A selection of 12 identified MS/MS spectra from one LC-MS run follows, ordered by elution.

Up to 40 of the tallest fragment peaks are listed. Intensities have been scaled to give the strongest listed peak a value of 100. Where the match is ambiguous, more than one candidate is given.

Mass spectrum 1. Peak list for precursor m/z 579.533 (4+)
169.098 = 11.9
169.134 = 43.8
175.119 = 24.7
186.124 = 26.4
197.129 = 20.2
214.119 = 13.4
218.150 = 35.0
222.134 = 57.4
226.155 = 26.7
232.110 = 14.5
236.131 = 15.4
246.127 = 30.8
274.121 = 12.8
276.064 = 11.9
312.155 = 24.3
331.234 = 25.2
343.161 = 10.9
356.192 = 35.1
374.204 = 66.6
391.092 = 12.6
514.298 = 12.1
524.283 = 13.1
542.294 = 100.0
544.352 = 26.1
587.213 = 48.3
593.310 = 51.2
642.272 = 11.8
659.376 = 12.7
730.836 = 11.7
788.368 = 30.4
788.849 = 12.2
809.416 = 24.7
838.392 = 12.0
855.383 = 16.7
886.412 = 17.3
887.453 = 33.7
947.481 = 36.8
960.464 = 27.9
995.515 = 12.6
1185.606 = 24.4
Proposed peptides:
1) KASSPAPVDC(+57.02)DPKDDADGGVLAK isolated at M+2 (0.90)
Chemical formula: C96H157N27O37S
Intensity explained: 67%
Cleavages seen: 10 of 22
Observed mass: 2314.103 Da (M+2 peak)
Residues whose order the peaks leave open: K1-S4, P7-D9, C10-D11, P12-K13, D14-A16, G18-V20, A22-K23
Ion assignments:
mz,ion
542.294,b6
374.204,b4
593.310,y12^2
587.213,PVDC(+57.02)D internal
169.134,PV-CO internal
356.192,b4-H2O
218.150,y2
960.464,y10
226.155,PK internal
544.352,y6
331.234,y3
1185.606,y12
312.155,PVD internal
197.129,PV internal
886.412,y17^2
236.131,b5^2
214.119,GGV internal
524.283,b6-H2O
659.376,y7
391.092,DC(+57.02)D internal
514.298,a6
276.064,DC(+57.02) internal
169.098,PA internal
642.272,PKDDAD internal
730.836,y14^2
343.161,ASSP internal

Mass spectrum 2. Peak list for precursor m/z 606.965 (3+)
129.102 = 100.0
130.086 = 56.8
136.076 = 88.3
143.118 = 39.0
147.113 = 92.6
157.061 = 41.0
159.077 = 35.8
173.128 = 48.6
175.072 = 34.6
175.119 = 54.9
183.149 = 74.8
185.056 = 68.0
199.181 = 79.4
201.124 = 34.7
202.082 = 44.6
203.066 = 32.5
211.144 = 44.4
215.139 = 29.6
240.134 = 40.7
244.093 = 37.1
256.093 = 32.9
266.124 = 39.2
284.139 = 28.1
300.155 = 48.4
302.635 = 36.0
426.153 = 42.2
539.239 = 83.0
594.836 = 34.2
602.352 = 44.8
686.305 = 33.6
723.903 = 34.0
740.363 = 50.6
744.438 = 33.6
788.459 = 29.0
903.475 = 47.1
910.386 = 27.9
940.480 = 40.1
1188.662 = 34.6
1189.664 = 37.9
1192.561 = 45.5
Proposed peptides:
1) HQC(+57.02)LFTGADSVDQLVK isolated at M+1 (0.99)
Chemical formula: C78H124N22O26S
Intensity explained: 32%
Cleavages seen: 8 of 15
Observed mass: 1817.873 Da (M+1 peak)
Residues whose order the peaks leave open: H1-Q2, T6-A8, S10-V11, D12-V15
Ion assignments:
mz,ion
129.102,y1-H2O
147.113,y1
539.239,b4
130.086,y1-NH3
903.475,y8
602.352,y5
426.153,b3
266.124,b2
244.093,GAD internal
686.305,b5
788.459,y7

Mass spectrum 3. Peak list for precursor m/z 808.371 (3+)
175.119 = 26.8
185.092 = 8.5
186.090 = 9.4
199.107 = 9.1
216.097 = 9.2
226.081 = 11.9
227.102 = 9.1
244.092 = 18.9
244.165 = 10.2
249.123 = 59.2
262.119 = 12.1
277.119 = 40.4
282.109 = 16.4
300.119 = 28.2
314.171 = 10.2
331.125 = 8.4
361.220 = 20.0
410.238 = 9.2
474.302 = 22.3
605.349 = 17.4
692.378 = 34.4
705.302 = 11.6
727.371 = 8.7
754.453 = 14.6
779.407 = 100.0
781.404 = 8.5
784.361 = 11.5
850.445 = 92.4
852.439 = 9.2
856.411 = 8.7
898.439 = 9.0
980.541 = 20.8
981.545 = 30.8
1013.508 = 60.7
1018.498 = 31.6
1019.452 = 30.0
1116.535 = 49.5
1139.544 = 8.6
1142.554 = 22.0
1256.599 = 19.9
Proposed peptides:
1) FEEGEKNNAFNEYASSMISVR isolated at M+1 (0.99)
Chemical formula: C104H156N28O37S
Intensity explained: 65%
Cleavages seen: 12 of 20
Observed mass: 2422.091 Da (M+1 peak)
Residues whose order the peaks leave open: F1-E2, E3-A9, S19-V20
Ion assignments:
mz,ion
779.407,y7
850.445,y8
1013.508,y9
249.123,a2
277.119,b2
692.378,y6
1019.452,b9
175.119,y1
474.302,y4
1142.554,y10
361.220,y3
1256.599,y11
244.092,NE internal
605.349,y5
262.119,FN internal
226.081,NE-H2O internal
705.302,b12^2
216.097,NE-CO internal

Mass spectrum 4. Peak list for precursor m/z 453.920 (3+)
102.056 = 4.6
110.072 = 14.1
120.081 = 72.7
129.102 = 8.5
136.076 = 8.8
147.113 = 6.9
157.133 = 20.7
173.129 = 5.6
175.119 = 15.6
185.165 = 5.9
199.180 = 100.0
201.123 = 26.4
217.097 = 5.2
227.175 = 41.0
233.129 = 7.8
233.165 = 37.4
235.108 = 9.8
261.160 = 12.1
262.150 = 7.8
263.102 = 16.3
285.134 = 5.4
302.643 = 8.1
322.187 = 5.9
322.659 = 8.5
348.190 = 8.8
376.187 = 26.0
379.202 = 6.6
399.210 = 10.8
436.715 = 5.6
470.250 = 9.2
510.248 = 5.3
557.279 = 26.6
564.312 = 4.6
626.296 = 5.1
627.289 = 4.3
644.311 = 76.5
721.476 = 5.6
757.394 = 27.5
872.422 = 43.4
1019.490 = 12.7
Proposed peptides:
1) LLLFDISSAHSR isolated at M+1 (0.99)
Chemical formula: C61H99N17O18
Intensity explained: 85%
Cleavages seen: 10 of 11
Observed mass: 1358.738 Da (M+1 peak)
Residues whose order the peaks leave open: none
Ion assignments:
mz,ion
199.180,a2
644.311,y6
120.081,immonium F
872.422,y8
227.175,b2
233.165,LF-CO internal
757.394,y7
557.279,y5
201.123,IS internal
376.187,LFD internal
263.102,FD internal
175.119,y1
110.072,immonium H
1019.490,y9
261.160,LF internal
399.210,y3
235.108,FD-CO internal
470.250,y4
322.659,y6^2
262.150,y2
379.202,y7^2
436.715,y8^2
173.129,IS-CO internal
510.248,y9^2
626.296,y6-H2O
627.289,y6-NH3

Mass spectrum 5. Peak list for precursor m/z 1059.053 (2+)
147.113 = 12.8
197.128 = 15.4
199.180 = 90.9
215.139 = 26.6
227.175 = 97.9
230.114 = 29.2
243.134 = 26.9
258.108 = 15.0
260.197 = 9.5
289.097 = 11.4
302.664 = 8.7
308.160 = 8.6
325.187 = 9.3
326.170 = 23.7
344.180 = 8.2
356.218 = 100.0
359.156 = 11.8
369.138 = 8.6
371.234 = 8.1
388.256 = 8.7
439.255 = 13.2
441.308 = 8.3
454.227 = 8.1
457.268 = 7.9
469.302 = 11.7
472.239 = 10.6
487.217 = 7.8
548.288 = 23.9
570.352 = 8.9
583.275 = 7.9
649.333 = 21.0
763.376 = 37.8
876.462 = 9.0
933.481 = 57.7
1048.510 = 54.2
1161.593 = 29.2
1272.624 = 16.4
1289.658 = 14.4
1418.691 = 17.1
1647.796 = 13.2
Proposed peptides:
1) LIEITQEQIDGLNTC(+57.02)QIK isolated at M+1 (0.99)
Chemical formula: C90H154N24O32S
Intensity explained: 92%
Cleavages seen: 16 of 17
Observed mass: 2116.091 Da (M+1 peak)
Residues whose order the peaks leave open: none
Ion assignments:
mz,ion
356.218,b3
227.175,b2
199.180,a2
933.481,y8
1048.510,y9
763.376,y6
1161.593,y10
230.114,TQ internal
243.134,IE internal
215.139,IT internal
548.288,y4
326.170,EIT-H2O internal
649.333,y5
1418.691,y12
1272.624,y11-NH3
197.128,IT-H2O internal
258.108,QE internal
1289.658,y11
1647.796,y14
147.113,y1
359.156,TQE internal
469.302,b4
289.097,C(+57.02)Q internal
472.239,EITQ internal
260.197,y2
876.462,y7
570.352,b5
388.256,y3
441.308,a4
344.180,EIT internal
457.268,IEIT internal
487.217,TQEQ internal

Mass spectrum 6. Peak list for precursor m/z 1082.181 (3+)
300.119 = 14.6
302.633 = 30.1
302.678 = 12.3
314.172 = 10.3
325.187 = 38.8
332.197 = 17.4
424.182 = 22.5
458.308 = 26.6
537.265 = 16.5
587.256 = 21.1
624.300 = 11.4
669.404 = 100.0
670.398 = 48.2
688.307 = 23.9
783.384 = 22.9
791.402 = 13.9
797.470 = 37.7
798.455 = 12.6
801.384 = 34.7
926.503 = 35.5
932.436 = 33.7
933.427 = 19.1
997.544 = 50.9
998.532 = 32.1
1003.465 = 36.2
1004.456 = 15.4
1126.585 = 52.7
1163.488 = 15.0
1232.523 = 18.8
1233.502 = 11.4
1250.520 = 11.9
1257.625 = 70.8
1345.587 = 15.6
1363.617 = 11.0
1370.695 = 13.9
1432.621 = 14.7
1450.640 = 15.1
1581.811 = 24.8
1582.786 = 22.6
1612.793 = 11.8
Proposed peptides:
1) SYAHQTLMAC(+57.02)SISPDPNIMEAEQPNGLIR isolated at M+1 (0.99)
Chemical formula: C137H219N39O46S3
Intensity explained: 77%
Cleavages seen: 18 of 28
Observed mass: 3243.521 Da (M+1 peak)
Residues whose order the peaks leave open: S1-Q5, P14-D15, P16-N17, P24-N25, G26-R29
Ion assignments:
mz,ion
669.404,y6
1257.625,y11
1126.585,y10
997.544,y9
325.187,PNI internal
797.470,y7
1003.465,b9
926.503,y8
801.384,b7
932.436,b8
458.308,y4
1581.811,y14
688.307,b6
783.384,b7-H2O
424.182,PDPN internal
587.256,b5
1232.523,b11-H2O
537.265,PDPNI internal
1345.587,b12-H2O
1450.640,b13
1163.488,b10
1432.621,b13-H2O
300.119,SPD internal
791.402,y14^2
1370.695,y12
1250.520,b11
1233.502,b11-NH3
1363.617,b12

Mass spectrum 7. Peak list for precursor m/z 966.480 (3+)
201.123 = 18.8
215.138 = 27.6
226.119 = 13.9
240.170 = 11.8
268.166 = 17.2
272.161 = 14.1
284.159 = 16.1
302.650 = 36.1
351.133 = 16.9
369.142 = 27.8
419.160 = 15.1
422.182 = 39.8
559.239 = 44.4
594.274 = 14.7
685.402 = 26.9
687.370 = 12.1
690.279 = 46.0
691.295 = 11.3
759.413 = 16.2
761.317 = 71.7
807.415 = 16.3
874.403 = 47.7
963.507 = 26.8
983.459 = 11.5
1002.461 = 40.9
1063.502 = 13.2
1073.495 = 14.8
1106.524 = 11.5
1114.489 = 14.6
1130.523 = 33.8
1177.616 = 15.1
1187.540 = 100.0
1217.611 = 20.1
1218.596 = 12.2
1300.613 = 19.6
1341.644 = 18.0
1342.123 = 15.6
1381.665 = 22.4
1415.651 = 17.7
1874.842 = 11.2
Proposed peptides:
1) TIGPIMASHLGVMTADIGGAQLAMHSC(+57.02)R isolated at M+2 (0.99)
Chemical formula: C121H203N37O37S4
Intensity explained: 59%
Cleavages seen: 14 of 27
Observed mass: 2896.418 Da (M+2 peak)
Residues whose order the peaks leave open: T1-I2, P4-A7, S8-A15, S26-R28
Ion assignments:
mz,ion
1187.540,y11
761.317,y6
874.403,y7
690.279,y5
559.239,y4
1002.461,y8
422.182,y3
1130.523,y10
215.138,b2
1300.613,y12
1415.651,y13
268.166,IGP internal
419.160,MTAD internal
1073.495,y9
594.274,y11^2
272.161,b3
1106.524,y21^2

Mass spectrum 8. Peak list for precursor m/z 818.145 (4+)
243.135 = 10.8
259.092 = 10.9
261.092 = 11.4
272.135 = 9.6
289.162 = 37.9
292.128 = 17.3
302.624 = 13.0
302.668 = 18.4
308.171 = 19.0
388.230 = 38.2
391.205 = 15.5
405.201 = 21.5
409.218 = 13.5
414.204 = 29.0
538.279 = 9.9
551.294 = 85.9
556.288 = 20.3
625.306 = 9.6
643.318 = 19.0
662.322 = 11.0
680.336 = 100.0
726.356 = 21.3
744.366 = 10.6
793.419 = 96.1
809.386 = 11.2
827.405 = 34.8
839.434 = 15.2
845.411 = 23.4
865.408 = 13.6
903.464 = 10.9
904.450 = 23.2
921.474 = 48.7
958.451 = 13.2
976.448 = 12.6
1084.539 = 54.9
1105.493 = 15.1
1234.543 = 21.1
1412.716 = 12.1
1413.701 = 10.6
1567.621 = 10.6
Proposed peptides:
1) HGLTFSTTMEELEDHKNTLYQLEYVGGR isolated at M+1 (0.98)
Chemical formula: C143H218N38O48S
Intensity explained: 90%
Cleavages seen: 18 of 27
Observed mass: 3268.551 Da (M+1 peak)
Residues whose order the peaks leave open: H1-L3, L12-D14, H15-K16, N17-L19, G26-R28
Ion assignments:
mz,ion
680.336,y6
793.419,y7
551.294,y5
1084.539,y9
921.474,y8
388.230,y4
289.162,y3
827.405,b8-H2O
414.204,b8-H2O^2
845.411,b8
904.450,y8-NH3
726.356,b7-H2O
1234.543,b11
556.288,b5
308.171,b3
643.318,b6
292.128,YQ internal
391.205,b4-H2O
839.434,y14^2
1105.493,b10
409.218,b4
958.451,b9-H2O
976.448,b9
1412.716,y12
261.092,ME internal
662.322,y6-H2O
903.464,y8-H2O
259.092,EE internal
243.135,EL internal
744.366,b7
538.279,b5-H2O
272.135,y3-NH3
625.306,b6-H2O

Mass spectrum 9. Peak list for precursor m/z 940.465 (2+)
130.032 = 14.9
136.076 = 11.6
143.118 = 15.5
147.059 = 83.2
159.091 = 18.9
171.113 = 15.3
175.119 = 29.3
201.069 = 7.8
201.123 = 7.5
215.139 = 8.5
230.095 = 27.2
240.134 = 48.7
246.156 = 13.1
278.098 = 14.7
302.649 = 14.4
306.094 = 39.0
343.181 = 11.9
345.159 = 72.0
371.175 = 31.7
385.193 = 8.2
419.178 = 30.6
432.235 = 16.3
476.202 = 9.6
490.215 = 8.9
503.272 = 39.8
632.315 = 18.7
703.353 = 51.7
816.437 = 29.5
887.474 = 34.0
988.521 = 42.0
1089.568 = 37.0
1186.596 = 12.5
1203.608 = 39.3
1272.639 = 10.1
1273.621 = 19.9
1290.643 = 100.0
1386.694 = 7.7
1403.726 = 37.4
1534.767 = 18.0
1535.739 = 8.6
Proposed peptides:
1) ALC(+57.02)MISNTTAIAEAWAR isolated at M+1 (0.90)
Chemical formula: C80H131N23O25S2
Intensity explained: 61%
Cleavages seen: 14 of 16
Observed mass: 1878.915 Da (M+1 peak)
Residues whose order the peaks leave open: A1-C3
Ion assignments:
mz,ion
1290.643,y12
345.159,b3
703.353,y6
988.521,y9
503.272,y4
1203.608,y11
1403.726,y13
1089.568,y10
887.474,y8
816.437,y7
175.119,y1
1273.621,y12-NH3
159.091,immonium W
632.315,y5
1534.767,y14
432.235,y3
246.156,y2
1272.639,y12-H2O
476.202,b4
1386.694,y13-NH3
201.123,IS internal

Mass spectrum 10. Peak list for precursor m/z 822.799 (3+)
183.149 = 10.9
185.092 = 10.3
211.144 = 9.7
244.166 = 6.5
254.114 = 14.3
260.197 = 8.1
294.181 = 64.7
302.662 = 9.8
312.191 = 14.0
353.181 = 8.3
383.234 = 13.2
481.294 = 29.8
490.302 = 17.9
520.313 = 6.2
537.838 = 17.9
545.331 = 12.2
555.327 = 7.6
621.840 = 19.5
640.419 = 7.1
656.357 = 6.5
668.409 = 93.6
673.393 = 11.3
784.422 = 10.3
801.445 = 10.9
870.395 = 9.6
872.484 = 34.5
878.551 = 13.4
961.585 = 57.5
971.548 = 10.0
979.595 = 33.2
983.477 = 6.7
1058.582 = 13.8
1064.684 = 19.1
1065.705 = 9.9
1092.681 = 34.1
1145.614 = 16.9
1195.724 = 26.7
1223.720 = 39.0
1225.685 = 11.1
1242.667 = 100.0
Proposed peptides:
1) RLPSTLPLTLMPSSVAQQGDLLK isolated at M+1 (0.99)
Chemical formula: C109H189N29O33S
Intensity explained: 90%
Cleavages seen: 15 of 22
Observed mass: 2465.375 Da (M+1 peak)
Residues whose order the peaks leave open: R1-T5, G19-L21, L22-K23
Ion assignments:
mz,ion
1242.667,y12
668.409,b6
294.181,TLP-H2O internal
961.585,b9-H2O
1223.720,b11
872.484,y8
1092.681,b10
979.595,b9
481.294,b9-H2O^2
1195.724,a11
621.840,y12^2
1064.684,a10
537.838,b10-H2O^2
490.302,b9^2
1145.614,y11
312.191,TLP internal
1058.582,y10
878.551,b8
383.234,b7^2
545.331,y5
673.393,y6
183.149,LP-CO internal
801.445,y7
185.092,PS internal
784.422,y7-NH3
971.548,y9
211.144,LP internal
260.197,y2
555.327,b5
640.419,a6
656.357,y6-NH3

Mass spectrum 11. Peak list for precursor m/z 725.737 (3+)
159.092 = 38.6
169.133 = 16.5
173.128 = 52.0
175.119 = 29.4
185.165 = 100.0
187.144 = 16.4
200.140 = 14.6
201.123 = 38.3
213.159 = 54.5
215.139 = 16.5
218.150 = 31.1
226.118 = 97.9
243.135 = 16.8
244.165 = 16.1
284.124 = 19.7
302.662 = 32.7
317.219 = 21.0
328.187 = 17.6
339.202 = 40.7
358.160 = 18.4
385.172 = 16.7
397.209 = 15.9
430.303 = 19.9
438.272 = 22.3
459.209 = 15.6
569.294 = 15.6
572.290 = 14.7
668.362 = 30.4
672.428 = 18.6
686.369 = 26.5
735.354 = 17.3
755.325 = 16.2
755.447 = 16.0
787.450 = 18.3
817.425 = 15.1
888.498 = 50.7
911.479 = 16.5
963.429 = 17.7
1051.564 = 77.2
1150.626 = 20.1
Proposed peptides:
1) LVDSVTAPQLVYTDLELVAK isolated at M+1 (0.99)
Chemical formula: C99H164N22O32
Intensity explained: 70%
Cleavages seen: 12 of 19
Observed mass: 2174.189 Da (M+1 peak)
Residues whose order the peaks leave open: L1-V2, S4-A7, P8-Q9, L15-E16, A19-K20
Ion assignments:
mz,ion
185.165,a2
226.118,PQ internal
1051.564,y9
213.159,b2
888.498,y8
339.202,PQL internal
201.123,y2-NH3
218.150,y2
668.362,b7-H2O
686.369,b7
438.272,PQLV internal
317.219,y3
1150.626,y10
430.303,y4
672.428,y6
358.160,DLE internal
787.450,y7
328.187,b3
243.135,LE internal
911.479,b9
215.139,LE-CO internal
397.209,b4-H2O
459.209,TDLE internal
200.140,y2-H2O

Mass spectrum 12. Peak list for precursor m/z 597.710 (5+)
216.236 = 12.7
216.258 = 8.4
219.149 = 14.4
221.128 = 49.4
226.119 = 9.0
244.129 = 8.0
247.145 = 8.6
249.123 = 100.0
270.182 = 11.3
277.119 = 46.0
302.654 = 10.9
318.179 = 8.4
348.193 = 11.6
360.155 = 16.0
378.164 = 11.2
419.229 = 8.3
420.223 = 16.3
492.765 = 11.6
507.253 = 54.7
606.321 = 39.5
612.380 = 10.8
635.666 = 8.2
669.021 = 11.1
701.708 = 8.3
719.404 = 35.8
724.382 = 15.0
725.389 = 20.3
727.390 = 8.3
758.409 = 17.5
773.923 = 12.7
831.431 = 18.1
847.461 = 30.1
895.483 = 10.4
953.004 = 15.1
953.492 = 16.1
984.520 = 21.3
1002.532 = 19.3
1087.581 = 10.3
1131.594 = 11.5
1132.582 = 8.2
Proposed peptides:
1) GEFETFVAVVDKDVSTKFHQLVSSASR isolated at M+1 (0.99)
Chemical formula: C133H207N35O43
Intensity explained: 88%
Cleavages seen: 16 of 26
Observed mass: 2983.514 Da (M+1 peak)
Residues whose order the peaks leave open: G1-F6, S15-K17, S24-R27
Ion assignments:
mz,ion
249.123,TF internal
507.253,y5
221.128,TF-CO internal
277.119,EF internal
606.321,y6
719.404,y7
847.461,y8
984.520,y9
725.389,y20^3
1002.532,y18^2
831.431,y15^2
758.409,y21^3
420.223,y4
360.155,FET-H2O internal
953.004,y17^2
724.382,y13^2
219.149,FV-CO internal
773.923,y14^2
492.765,y9^2
348.193,TFV internal
1131.594,y10
270.182,VAV internal
378.164,FET internal
895.483,y16^2
1087.581,y20^2
247.145,FV internal
318.179,FVA internal
419.229,TFVA internal
701.708,y19^3
635.666,y17^3
244.129,DK internal

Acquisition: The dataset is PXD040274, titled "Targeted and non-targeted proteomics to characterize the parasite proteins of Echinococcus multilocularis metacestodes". Source organism: Echinococcus multilocularis. Sample details: material: metacestode vesicle tissue; method: nanoLC C18, Q Exactive, data-dependent label-free. Digest: trypsin. Fragment ions were generated by HCD.